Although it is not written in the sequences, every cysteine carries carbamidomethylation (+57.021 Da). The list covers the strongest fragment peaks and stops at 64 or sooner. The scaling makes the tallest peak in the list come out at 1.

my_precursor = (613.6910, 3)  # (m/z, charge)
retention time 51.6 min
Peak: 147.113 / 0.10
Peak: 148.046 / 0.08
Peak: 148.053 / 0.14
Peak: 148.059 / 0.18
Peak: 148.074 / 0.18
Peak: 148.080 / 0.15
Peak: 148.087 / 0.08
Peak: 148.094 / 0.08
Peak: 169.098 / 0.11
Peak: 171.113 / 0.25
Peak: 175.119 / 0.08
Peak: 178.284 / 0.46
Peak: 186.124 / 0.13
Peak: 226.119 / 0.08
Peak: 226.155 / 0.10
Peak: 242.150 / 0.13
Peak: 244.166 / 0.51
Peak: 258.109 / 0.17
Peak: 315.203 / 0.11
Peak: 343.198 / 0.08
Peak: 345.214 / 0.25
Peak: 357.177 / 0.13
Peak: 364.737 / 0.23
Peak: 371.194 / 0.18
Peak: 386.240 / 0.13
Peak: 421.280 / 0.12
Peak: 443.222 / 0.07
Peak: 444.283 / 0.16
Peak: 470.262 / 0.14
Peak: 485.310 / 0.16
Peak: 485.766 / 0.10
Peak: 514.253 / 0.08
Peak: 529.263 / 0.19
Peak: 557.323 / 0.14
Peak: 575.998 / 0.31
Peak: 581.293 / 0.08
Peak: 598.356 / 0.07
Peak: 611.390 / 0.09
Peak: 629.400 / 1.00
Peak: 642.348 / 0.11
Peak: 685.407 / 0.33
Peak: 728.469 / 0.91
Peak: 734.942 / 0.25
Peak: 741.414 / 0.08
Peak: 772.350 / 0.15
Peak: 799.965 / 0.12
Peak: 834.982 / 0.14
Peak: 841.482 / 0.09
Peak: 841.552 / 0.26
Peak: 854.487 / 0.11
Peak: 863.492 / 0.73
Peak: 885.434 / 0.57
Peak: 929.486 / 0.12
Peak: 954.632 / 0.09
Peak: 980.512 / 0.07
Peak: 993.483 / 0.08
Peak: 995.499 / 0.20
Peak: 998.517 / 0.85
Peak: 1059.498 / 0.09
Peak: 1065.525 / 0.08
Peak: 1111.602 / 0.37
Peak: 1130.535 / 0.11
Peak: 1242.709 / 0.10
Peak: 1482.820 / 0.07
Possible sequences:
1. IGAEVKDGDLLVGKVTPK (toss-up, 50%)
2. IGAEVKDGDILVGKVTPK (toss-up, 50%)
These differ only by I and L, which have the same mass.
Labelled peaks (best match): 147.113 [y1], 171.113 [b2], 186.124 [int GK], 226.155 [y2-H2O], 242.150 [b3], 244.166 [y2], 258.109 [int GAE], 315.203 [y6^2+], 343.198 [a4], 345.214 [y3], 357.177 [int GAEV], 364.737 [y7^2+], 371.194 [b4], 386.240 [int GKVT], 421.280 [y8^2+], 443.222 [b9^2+], 444.283 [y4], 470.262 [b5], 575.998 [y17^3+], 598.356 [b6], 611.390 [y6-H2O], 629.400 [y6], 685.407 [y13^2+], 728.469 [y7], 734.942 [y14^2+], 834.982 [y16^2+], 841.552 [y8], 854.487 [y17-H2O^2+], 863.492 [y17^2+], 885.434 [b9], 954.632 [y9], 980.512 [b10-H2O], 998.517 [b10], 1111.602 [b11]

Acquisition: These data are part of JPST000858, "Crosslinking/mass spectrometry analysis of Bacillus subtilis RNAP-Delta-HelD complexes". Conditions of this sample: organism: Bacillus subtilis; material: purified RNA polymerase complex; genotype: RNAP from helD and rpoE (delta) deletion strain; treatment: delta and HelD added; extract: unfractionated digest (10%). The digesting enzyme was trypsin. The measurements were made on Orbitrap Fusion Lumos.